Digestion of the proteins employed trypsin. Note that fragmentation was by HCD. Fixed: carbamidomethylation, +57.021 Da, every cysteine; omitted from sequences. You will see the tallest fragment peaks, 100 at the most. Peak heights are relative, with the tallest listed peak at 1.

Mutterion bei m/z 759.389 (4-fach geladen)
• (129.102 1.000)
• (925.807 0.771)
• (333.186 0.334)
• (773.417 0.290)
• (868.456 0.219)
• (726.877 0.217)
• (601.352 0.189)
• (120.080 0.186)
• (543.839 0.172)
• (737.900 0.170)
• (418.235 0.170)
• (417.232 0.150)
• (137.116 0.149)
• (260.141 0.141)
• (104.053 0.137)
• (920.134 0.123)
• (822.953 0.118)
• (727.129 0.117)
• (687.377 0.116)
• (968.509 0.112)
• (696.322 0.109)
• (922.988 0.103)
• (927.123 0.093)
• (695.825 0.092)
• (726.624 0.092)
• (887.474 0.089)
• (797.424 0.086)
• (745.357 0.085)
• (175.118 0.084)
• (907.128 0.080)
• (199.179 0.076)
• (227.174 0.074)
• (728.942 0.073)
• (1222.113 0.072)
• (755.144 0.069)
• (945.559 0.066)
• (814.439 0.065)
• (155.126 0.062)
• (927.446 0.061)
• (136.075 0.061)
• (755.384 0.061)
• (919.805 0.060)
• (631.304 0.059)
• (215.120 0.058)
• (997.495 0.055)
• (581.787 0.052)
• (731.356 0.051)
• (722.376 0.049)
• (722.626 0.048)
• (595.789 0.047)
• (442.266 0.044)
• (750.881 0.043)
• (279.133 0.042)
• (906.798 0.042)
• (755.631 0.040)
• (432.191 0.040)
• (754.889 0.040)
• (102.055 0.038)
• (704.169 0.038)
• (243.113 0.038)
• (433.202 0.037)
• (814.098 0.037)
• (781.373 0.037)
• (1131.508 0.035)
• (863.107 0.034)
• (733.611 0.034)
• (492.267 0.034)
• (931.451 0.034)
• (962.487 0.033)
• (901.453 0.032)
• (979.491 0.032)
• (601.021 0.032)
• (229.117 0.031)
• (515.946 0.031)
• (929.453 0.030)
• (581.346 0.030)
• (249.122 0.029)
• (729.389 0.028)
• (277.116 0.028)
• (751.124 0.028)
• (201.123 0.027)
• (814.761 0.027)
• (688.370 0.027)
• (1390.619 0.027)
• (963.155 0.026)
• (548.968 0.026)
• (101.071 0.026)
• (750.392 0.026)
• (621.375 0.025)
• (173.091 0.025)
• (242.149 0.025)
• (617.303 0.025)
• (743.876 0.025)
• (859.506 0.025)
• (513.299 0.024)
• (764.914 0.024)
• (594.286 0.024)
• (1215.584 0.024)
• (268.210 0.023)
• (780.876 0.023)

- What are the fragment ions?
  102.055 = imm. E, 104.053 = imm. M, 136.075 = imm. Y, 173.091 = internal-AT, 175.118 = y1, 199.179 = internal-II-CO, 201.123 = internal-EV-CO, 227.174 = internal-II, 229.117 = internal-EV, 243.113 = b2-NH3, 260.141 = b2, 333.186 = y3, 432.191 = b4, 492.267 = y13(3+), 515.946 = y14(3+), 543.839 = y9(2+), 548.968 = y15(3+), 595.789 = b9(2+), 601.352 = y10(2+), 631.304 = b10(2+), 687.377 = y12(2+), 695.825 = b11(2+), 696.322 = b11(2+) 13C, 726.624 = y25(4+), 726.877 = y25(4+) 13C, 727.129 = y25(4+) 13C2, 729.389 = y13-NH3(2+), 737.900 = y13(2+), 745.357 = b12(2+), 754.889 = precursor-H2O(4+), 755.144 = precursor-H2O(4+) 13C, 764.914 = y14-NH3(2+), 773.417 = y14(2+), 780.876 = b13(2+), 781.373 = b13(2+) 13C, 814.098 = y21(3+), 814.439 = y15-NH3(2+), 822.953 = y15(2+), 863.107 = b22(3+), 868.456 = y22(3+), 887.474 = y16(2+), 901.453 = b23(3+), 906.798 = y23(3+), 907.128 = y23(3+) 13C, 922.988 = y17(2+), 925.807 = y24(3+), 968.509 = y25(3+)

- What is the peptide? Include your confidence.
  1) MKGDYYRYLAEVATGDDKKRIIDSAR (99%)